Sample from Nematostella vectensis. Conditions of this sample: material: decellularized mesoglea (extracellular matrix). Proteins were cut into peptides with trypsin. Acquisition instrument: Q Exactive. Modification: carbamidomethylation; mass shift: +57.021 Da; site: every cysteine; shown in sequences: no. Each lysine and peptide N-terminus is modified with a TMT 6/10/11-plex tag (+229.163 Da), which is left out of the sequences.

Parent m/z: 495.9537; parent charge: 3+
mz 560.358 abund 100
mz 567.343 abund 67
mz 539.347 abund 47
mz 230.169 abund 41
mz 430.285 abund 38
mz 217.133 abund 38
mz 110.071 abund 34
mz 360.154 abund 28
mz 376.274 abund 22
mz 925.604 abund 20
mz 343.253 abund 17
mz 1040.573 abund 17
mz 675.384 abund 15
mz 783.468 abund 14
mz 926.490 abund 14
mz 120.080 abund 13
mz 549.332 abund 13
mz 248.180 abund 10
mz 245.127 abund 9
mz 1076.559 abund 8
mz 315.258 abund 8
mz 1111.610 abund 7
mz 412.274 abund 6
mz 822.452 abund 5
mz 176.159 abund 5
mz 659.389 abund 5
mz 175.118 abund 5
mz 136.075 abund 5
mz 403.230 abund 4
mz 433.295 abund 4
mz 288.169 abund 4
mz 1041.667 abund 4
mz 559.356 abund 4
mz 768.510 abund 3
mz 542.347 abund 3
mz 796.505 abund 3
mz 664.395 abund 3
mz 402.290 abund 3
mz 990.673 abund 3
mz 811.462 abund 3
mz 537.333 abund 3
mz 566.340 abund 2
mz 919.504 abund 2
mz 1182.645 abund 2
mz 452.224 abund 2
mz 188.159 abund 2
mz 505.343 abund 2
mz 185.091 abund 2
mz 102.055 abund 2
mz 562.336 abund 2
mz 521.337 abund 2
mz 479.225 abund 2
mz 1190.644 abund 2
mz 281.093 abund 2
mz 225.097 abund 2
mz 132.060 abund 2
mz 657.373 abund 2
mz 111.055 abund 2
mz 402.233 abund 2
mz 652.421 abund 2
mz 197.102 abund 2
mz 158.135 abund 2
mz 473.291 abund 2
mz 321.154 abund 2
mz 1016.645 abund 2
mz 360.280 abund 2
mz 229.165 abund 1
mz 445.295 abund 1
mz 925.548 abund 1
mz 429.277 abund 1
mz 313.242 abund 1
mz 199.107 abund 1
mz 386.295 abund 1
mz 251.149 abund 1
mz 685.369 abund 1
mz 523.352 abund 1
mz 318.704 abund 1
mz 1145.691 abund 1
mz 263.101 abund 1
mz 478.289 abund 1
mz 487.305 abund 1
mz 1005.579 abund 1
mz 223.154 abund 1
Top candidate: ISHPFDPSK
Conf.: 99%
Mods: only the fixed ones
Molecular formula: C63[13C]8H110N14[15N]2O18
Mass error: -0.0 ppm
Matched intensity: 77%
Backbone bonds with an ion: 7 of 8
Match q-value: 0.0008
Protein: Calponin-homology (CH) domain-containing protein (NEMVEDRAFT_v1g239614, A7RNL3)
Position in protein: 1281-1289
Organism: Nematostella vectensis
Neutral mass: 1484.839 Da
Order not shown by the fragments: P7-S8
Interpreted peaks: 110.071 = H immonium, 120.080 = F immonium, 185.091 = internal PS, 197.102 = internal SH-CO, 217.133 = internal PF-CO, 223.154 = y_2-H2O²⁺, 225.097 = internal SH, 230.169 = tag ion, 245.127 = internal PF, 263.101 = internal FD, 315.258 = a_1, 343.253 = b_1, 360.154 = internal PFD, 376.274 = y_1, 402.290 = a_2, 412.274 = b_2-H2O, 430.285 = b_2, 445.295 = y_2-H2O, 539.347 = a_3, 542.347 = y_3-H2O, 549.332 = b_3-H2O, 560.358 = y_3, 567.343 = b_3, 657.373 = y_4-H2O, 664.395 = b_4, 675.384 = y_4, 783.468 = a_5, 811.462 = b_5, 822.452 = y_5, 919.504 = y_6, 926.490 = b_6